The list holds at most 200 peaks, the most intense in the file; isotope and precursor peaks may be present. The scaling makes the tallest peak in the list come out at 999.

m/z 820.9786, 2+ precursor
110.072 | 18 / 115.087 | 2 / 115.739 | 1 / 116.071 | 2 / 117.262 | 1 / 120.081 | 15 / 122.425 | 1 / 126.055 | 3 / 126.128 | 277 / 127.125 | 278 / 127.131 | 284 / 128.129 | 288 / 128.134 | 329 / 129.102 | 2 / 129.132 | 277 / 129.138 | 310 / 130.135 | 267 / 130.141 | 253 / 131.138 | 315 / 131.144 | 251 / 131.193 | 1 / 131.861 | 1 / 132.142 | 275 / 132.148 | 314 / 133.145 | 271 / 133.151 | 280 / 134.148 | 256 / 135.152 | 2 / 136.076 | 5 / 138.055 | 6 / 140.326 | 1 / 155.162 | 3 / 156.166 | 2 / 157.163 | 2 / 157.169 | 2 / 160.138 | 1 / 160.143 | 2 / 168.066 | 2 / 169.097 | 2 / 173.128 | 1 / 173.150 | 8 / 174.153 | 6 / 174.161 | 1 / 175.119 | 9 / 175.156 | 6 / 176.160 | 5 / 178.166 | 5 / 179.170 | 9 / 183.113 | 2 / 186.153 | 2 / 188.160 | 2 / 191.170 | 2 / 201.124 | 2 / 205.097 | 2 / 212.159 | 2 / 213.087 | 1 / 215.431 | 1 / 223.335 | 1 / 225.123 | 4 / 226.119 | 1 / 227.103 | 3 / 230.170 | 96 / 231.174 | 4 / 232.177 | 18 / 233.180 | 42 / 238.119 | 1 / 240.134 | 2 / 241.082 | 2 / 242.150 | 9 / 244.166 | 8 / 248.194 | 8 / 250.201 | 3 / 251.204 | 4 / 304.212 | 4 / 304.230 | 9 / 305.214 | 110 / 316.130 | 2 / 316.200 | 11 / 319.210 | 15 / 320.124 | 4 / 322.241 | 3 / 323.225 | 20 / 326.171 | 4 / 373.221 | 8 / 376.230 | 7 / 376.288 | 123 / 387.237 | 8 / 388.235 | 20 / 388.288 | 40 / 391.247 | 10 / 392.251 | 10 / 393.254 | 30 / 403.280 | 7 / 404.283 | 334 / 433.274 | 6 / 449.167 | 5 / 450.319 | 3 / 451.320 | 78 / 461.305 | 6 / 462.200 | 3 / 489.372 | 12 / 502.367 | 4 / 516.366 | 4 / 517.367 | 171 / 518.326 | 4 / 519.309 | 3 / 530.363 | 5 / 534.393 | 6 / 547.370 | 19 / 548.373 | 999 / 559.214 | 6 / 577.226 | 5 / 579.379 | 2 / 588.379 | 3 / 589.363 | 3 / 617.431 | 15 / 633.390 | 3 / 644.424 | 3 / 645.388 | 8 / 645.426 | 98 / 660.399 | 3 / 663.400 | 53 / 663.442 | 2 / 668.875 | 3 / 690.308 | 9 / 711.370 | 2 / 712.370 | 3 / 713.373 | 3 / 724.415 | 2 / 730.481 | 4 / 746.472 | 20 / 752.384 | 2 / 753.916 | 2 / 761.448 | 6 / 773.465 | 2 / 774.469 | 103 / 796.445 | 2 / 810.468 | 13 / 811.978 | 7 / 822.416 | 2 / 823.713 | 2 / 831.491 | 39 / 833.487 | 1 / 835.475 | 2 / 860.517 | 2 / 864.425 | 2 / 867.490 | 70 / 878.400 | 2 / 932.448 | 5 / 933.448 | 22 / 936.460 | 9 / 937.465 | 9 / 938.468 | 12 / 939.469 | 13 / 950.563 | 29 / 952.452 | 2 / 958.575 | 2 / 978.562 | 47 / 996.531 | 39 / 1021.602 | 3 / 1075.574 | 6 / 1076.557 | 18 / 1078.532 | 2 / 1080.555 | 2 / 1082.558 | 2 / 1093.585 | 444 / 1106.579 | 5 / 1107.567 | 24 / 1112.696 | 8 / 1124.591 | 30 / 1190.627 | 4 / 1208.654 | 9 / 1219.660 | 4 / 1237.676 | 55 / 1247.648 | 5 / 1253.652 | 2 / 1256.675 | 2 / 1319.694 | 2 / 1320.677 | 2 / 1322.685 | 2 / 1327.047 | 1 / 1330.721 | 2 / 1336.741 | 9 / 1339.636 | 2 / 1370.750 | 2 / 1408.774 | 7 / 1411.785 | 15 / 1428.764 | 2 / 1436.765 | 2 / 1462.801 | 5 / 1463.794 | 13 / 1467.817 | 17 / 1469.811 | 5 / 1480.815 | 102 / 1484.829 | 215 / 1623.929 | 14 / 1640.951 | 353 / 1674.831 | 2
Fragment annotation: 451.320 y1; 548.373 y2; 663.400 y3; 810.468 y4; 867.490 y5; 996.531 y6; 1124.591 y7; 1237.676 y8; 404.283 b1; 517.367 b2; 645.426 b3; 774.469 b4; 831.491 b5; 978.562 b6; 1093.585 b7; 530.363 y2-H2O; 645.388 y3-H2O; 1106.579 y7-H2O; 1107.567 y7-NH3; 1219.660 y8-H2O; 1075.574 b7-H2O; 1076.557 b7-NH3; 376.288 a1; 489.372 a2; 617.431 a3; 746.472 a4; 950.563 a6; 811.978 precursor-H2O^2; 1640.951 precursor; 205.097 internal-GF; 213.087 internal-DP; 242.150 internal-IQ; 320.124 internal-GFD; 449.167 internal-EGFD; 462.200 internal-QEGF; 120.081 imm. F; 305.214 intact tag; 126.128 tag reporter; 127.125 tag reporter; 127.131 tag reporter; 128.129 tag reporter; 128.134 tag reporter; 129.132 tag reporter; 129.138 tag reporter; 130.135 tag reporter; 130.141 tag reporter; 131.138 tag reporter; 131.144 tag reporter; 132.142 tag reporter; 132.148 tag reporter; 133.145 tag reporter; 133.151 tag reporter; 134.148 tag reporter; 135.152 tag reporter
Putative peptide: (tmtpro)-VIQEGFDPK(tmtpro) [secure, 99%]
Modifications: a TMTpro tag on the N-terminus and a TMTpro tag on K9; Formula: C63[13C]14H123N13[15N]4O21; Share of listed intensity explained: 87%; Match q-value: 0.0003; Protein match: Trifunctional enzyme subunit alpha, mitochondrial (HADHA, A0A9F2NGY9); Measured neutral mass: 1639.943 Da

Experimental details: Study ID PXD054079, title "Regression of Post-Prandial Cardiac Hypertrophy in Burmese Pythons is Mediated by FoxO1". The origin of the sample is Python bivittatus. Conditions of this sample: material: heart ventricle tissue; mixed: pooled feeding timepoints (TMT multiplex). Cleavage enzyme: trypsin. The data come from Q Exactive HF-X. Charge deconvolution was applied to those fragments whose charge was readable.